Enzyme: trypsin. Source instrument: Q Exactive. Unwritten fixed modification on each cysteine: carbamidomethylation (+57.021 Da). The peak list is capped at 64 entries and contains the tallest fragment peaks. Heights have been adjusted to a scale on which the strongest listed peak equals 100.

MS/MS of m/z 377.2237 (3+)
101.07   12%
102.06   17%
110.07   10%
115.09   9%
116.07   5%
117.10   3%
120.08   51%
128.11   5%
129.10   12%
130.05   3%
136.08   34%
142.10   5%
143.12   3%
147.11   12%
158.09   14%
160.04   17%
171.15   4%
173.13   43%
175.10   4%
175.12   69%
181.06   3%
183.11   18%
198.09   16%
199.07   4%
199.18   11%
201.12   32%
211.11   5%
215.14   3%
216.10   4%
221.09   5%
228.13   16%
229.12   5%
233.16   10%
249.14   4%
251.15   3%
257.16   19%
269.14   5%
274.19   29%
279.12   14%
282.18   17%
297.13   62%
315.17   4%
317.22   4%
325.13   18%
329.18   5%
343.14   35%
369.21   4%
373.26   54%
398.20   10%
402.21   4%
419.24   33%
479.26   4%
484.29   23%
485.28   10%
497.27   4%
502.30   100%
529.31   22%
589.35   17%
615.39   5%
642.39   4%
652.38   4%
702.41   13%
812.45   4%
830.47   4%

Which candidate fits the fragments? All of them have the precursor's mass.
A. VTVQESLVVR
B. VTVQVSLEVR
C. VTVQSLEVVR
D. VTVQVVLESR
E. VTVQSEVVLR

Answer C: VTVQSLEVVR. Count the b and y ions that match: 6 for A, 5 for B, 8 for C, 4 for D and 5 for E.

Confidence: almost certain
Peaks accounted for:
ion	m/z
y1	175.12
y2	274.19
y3	373.26
y4	502.30
y5	615.39
y6	702.41
y7	830.47
b2	201.12
y1-NH3	158.09
y2-NH3	257.16
y4-H2O	484.29
b2-H2O	183.11
b3-H2O	282.18
b5-H2O	497.27
a2	173.13
int(QS-H2O)	198.09
int(EV-H2O)	211.11
int(QS)	216.10
int(VQ)	228.13
int(EV)	229.12
int(VQS)	315.17
int(TVQ)	329.18
imm Q	101.07
imm E	102.06